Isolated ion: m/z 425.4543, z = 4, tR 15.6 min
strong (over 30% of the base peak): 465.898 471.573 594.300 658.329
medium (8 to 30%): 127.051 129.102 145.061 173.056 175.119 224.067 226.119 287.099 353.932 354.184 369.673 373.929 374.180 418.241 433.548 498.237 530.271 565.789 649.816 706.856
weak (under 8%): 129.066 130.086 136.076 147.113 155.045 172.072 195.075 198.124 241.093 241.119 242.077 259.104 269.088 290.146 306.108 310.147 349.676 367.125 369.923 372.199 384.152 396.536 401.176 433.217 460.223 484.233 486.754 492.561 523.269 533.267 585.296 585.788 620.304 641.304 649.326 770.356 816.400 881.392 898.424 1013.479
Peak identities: y(10)^2+ (594.30) | y(12)^3+ (471.57) | y(11)^2+ (658.33) | y(11)-17^2+ (649.82) | y(1) (175.12) | b(3) (287.10) | b(2) (173.06) | a(2) (145.06) | y(3) (418.24) | int(PQ) (226.12) | y(8)^2+ (530.27) | y(12)^4+ (353.93) | y(12)^2+ (706.86) | y(12)^4+ isotope (354.18) | y(9)^2+ (565.79) | int(GN) (172.07) | y(6) (816.40) | y(10)-17^2+ (585.79) | int(PQ-28) (198.12) | a(3) (259.10) | y(10)^3+ (396.54) | b(3)-18 (269.09) | y(2) (290.15) | y(11)-18^2+ (649.33) | b(2)-18 (155.05) | y(4) (533.27) | int(GA) (129.07) | y(10)-18^2+ (585.30) | b(4) (384.15) | int(GASR) (372.20) | b(4)-17 (367.13) | y(7)^2+ (486.75)
First choice: N(+0.98)GNPQGASRPWDKDR, 80%; alternatively NGN(+0.98)PQGASRPWDKDR, 10%
These differ only in where the modification sits.
Protein match: 3-oxoacyl-[acyl-carrier-protein] synthase 2 (fabF, A0A6L9JLJ1) | Position in protein: 214-228 | Species: Photorhabdus laumondii

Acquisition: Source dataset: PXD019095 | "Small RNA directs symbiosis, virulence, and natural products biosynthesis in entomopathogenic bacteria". Material from Photorhabdus laumondii was analysed. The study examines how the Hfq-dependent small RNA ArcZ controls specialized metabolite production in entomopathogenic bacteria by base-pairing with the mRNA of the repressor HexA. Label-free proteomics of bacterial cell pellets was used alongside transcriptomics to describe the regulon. The digest was prepared with trypsin. MS used: Q Exactive.